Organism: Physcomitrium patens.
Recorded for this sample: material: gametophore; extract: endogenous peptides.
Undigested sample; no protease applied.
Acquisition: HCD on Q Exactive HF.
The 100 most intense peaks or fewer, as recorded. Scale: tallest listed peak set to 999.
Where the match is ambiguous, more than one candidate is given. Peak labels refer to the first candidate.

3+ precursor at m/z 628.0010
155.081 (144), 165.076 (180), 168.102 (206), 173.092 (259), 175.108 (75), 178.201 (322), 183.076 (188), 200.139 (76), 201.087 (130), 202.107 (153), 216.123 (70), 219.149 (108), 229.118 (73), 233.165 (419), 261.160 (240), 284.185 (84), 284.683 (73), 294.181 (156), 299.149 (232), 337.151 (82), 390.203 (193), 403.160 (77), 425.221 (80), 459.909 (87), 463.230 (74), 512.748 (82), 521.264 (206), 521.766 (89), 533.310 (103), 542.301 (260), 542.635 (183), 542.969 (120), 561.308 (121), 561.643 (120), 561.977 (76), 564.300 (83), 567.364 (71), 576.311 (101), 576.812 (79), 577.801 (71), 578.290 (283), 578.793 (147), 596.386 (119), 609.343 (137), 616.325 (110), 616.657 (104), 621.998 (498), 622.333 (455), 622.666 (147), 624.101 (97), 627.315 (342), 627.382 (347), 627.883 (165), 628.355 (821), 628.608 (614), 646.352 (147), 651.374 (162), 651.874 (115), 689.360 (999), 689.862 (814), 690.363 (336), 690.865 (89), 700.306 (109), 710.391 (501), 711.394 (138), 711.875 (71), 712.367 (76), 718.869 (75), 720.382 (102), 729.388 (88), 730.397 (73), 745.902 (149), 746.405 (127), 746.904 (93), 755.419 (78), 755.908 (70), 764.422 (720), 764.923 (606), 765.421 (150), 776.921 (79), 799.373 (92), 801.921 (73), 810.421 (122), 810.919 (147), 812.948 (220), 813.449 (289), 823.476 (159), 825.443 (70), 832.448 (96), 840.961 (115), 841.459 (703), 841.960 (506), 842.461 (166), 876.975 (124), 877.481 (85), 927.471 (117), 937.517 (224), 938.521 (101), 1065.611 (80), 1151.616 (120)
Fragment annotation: 155.081 internal GP | 173.092 a2 | 183.076 b2-H2O | 201.087 b2 | 294.181 y2 | 337.151 b4-H2O | 425.221 y3 | 463.230 internal PEHV | 521.264 b10-H2O++ | 521.766 b10-H2O++ 13C | 533.310 y9++ | 542.301 y14+++ | 542.635 y14+++ 13C | 542.969 y14+++ 13C2 | 561.308 y15+++ | 561.643 y15+++ 13C | 561.977 y15+++ 13C2 | 577.801 b11-H2O++ | 578.290 b11-NH3++ | 578.793 b11-NH3++ 13C | 609.343 y5 | 621.998 precursor-H2O+++ | 622.333 precursor-H2O+++ 13C | 622.666 precursor-H2O+++ 13C2 | 651.374 y11++ | 651.874 y11++ 13C | 700.306 b7-H2O | 710.391 y6 | 711.394 y6 13C | 720.382 b14-H2O++ | 729.388 b14++ | 755.419 y13-H2O++ | 755.908 y13-NH3++ | 764.422 y13++ | 764.923 y13++ 13C | 765.421 y13++ 13C2 | 799.373 b8-H2O | 812.948 y14++ | 813.449 y14++ 13C | 823.476 y7 | 832.448 y15-H2O++ | 841.459 y15++ | 841.960 y15++ 13C | 842.461 y15++ 13C2 | 876.975 y16++ | 877.481 y16++ 13C | 927.471 b9-H2O | 937.517 y8 | 938.521 y8 13C | 1065.611 y9
Interpretation: EAGPPEHVKNITALMFK, 0.99
Modified residues: none
Chemical formula: C85H136N22O24S
Theoretical neutral mass: 1880.9819 Da
Precursor error: -0.4 ppm
Backbone bonds with an ion: 12 of 16
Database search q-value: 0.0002
From protein: Bet v I/Major latex protein domain-containing protein (LOC112284867, A0A7I4E8Q7)
Residues: 122-138